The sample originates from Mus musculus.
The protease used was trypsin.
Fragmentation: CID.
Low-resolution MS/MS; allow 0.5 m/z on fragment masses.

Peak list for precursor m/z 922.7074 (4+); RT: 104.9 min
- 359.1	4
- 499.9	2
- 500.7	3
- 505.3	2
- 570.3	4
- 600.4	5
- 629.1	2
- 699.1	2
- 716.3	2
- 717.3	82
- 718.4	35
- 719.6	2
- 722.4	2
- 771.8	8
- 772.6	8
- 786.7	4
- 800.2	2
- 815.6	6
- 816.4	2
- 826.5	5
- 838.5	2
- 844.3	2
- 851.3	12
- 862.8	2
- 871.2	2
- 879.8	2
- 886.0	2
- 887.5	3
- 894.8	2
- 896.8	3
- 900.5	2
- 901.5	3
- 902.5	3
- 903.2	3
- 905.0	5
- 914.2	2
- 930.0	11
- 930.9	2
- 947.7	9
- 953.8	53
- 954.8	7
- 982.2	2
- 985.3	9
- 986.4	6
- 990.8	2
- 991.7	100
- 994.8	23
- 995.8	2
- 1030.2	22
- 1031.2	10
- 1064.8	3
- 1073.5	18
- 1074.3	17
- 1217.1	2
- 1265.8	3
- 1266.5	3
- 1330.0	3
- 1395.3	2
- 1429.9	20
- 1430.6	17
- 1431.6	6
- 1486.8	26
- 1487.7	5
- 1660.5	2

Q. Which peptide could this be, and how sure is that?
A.
  [+229.1629]-HYELAGVAEGWEEGTEASPSTVQEAIPDK[+229.1629]E - 0.99

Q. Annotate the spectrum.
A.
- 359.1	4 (y4++)
- 499.9	2 (unknown)
- 500.7	3 (unknown)
- 505.3	2 (y2)
- 570.3	4 (unknown)
- 600.4	5 (b9++)
- 629.1	2 (unknown)
- 699.1	2 (unknown)
- 716.3	2 (unknown)
- 717.3	82 (y4)
- 718.4	35 (y4 isotope)
- 719.6	2 (unknown)
- 722.4	2 (unknown)
- 771.8	8 (y12++)
- 772.6	8 (unknown)
- 786.7	4 (unknown)
- 800.2	2 (unknown)
- 815.6	6 (unknown)
- 816.4	2 (unknown)
- 826.5	5 (unknown)
- 838.5	2 (unknown)
- 844.3	2 (unknown)
- 851.3	12 (b13++ or y14++)
- 862.8	2 (unknown)
- 871.2	2 (unknown)
- 879.8	2 (unknown)
- 886.0	2 (unknown)
- 887.5	3 (unknown)
- 894.8	2 (unknown)
- 896.8	3 (unknown)
- 900.5	2 (unknown)
- 901.5	3 (y6)
- 902.5	3 (unknown)
- 903.2	3 (unknown)
- 905.0	5 (unknown)
- 914.2	2 (unknown)
- 930.0	11 (b15++)
- 930.9	2 (unknown)
- 947.7	9 (unknown)
- 953.8	53 (unknown)
- 954.8	7 (unknown)
- 982.2	2 (unknown)
- 985.3	9 (b16-H2O++ or y17-H2O++)
- 986.4	6 (unknown)
- 990.8	2 (unknown)
- 991.7	100 (unknown)
- 994.8	23 (y17++ or b16++)
- 995.8	2 (unknown)
- 1030.2	22 (b17++)
- 1031.2	10 (unknown)
- 1064.8	3 (unknown)
- 1073.5	18 (b18++)
- 1074.3	17 (unknown)
- 1217.1	2 (unknown)
- 1265.8	3 (b22++)
- 1266.5	3 (unknown)
- 1330.0	3 (unknown)
- 1395.3	2 (unknown)
- 1429.9	20 (b25++)
- 1430.6	17 (unknown)
- 1431.6	6 (unknown)
- 1486.8	26 (unknown)
- 1487.7	5 (unknown)
- 1660.5	2 (unknown)

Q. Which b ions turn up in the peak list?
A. b9, b15, b17, b18, b22 and b25.

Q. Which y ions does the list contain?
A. y2, y4, y6 and y12.

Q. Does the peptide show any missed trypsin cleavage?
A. Uncut after K29; total 1.

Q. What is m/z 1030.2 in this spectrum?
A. The identity of the m/z 1030.2 peak is b17++: the first 17 residues (HYELAGVAEGWEEGTEA), charge 2+.